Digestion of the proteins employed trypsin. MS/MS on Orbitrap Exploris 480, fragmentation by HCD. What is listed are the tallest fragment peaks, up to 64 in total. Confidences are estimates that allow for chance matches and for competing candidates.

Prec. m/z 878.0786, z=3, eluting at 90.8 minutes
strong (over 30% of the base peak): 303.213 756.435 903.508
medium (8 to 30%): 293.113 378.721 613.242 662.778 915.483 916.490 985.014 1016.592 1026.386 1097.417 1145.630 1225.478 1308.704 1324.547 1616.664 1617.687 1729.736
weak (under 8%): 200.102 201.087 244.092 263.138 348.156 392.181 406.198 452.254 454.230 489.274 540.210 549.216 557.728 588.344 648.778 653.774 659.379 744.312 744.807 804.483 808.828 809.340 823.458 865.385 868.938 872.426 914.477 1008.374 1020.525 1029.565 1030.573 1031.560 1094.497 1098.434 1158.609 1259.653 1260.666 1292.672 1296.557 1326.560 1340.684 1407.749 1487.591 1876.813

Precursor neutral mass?
Neutral mass = 3 × (m/z − 1.00728) = 2631.214 Da.

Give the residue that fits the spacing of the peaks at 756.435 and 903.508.
The spacing of 147.073 matches phenylalanine (F), whose residue mass is 147.068.

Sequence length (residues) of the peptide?
22 residues long.

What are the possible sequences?
EDDYRDTMAQVYELFPAVADKR
Estimated confidence: 0.99

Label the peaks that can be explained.
| m/z | ion |
|---|---|
| 200.10 | AQ internal |
| 263.14 | VY internal |
| 293.11 | YE internal |
| 303.21 | y2 |
| 378.72 | y7++ |
| 392.18 | VYE internal |
| 406.20 | YEL internal |
| 452.25 | y8++ |
| 454.23 | PAVAD internal |
| 489.27 | y4 |
| 540.21 | b9-H2O++ |
| 549.22 | b9++ |
| 588.34 | y5 |
| 613.24 | b10++ |
| 653.77 | b11-H2O++ |
| 659.38 | y6 |
| 662.78 | b11++ |
| 744.31 | b12++ |
| 756.44 | y7 |
| 808.83 | b13++ |
| 865.39 | b14++ |
| 903.51 | y8 |
| 1008.37 | b8-H2O |
| 1016.59 | y9 |
| 1026.39 | b8 |
| 1097.42 | b9 |
| 1145.63 | y10 |
| 1225.48 | b10 |
| 1296.56 | a11 |
| 1308.70 | y11 |
| 1324.55 | b11 |
| 1407.75 | y12 |
| 1487.59 | b12 |
| 1616.66 | b13 |
| 1729.74 | b14 |
| 1876.81 | b15 |

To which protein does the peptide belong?
Amino acid/amide ABC transporter ATP-binding protein 2, HAAT family (Pden_3930, A1B902), residues 109 to 130.

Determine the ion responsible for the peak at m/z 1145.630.
Identity of m/z 1145.630: y10 - the last 10 residues (ELFPAVADKR), charge 1+.